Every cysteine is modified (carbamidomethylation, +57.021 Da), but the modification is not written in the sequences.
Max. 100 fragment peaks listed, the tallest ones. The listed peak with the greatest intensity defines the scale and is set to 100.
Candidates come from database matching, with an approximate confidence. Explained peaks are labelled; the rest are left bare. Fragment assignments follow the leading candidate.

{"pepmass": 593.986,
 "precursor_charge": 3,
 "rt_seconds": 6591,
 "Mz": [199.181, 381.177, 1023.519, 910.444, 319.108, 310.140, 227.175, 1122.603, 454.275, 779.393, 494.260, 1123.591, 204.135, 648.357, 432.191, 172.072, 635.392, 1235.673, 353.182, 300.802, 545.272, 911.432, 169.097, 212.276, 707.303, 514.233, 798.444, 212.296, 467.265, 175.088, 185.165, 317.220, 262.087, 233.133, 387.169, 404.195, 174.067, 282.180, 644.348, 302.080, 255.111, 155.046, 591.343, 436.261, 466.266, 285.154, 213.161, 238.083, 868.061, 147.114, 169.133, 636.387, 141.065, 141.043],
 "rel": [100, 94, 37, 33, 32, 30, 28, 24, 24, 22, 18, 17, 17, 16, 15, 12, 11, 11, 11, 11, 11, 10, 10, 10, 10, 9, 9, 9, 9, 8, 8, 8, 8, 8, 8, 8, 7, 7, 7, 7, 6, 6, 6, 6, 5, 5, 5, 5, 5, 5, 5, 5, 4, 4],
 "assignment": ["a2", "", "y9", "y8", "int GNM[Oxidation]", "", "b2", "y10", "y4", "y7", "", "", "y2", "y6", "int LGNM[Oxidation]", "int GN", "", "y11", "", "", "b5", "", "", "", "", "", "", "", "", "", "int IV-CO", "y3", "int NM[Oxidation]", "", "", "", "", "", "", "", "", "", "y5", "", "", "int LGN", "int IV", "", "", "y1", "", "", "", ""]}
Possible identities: {"LLGNM[Oxidation]IVIMMGHHLGK": "99%"}
Modifications: oxidation on M5
Monoisotopic mass: 1778.9358 Da
Explained intensity: 53%
Cleavages seen: 12 of 15
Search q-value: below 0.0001
Observed mass: 1778.936 Da
Order not fixed by the main ion series: G3-M5

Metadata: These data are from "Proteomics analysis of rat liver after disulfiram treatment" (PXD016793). Sample species: Rattus norvegicus. The sample: strain: Sprague-Dawley; material: liver; treatment: disulfiram; dose: 100 mg/kg body weight; medium: standard diet; time: 12 weeks. Proteolysis: trypsin. The peptide ions were fragmented by HCD; the mass spectrometer was Q Exactive.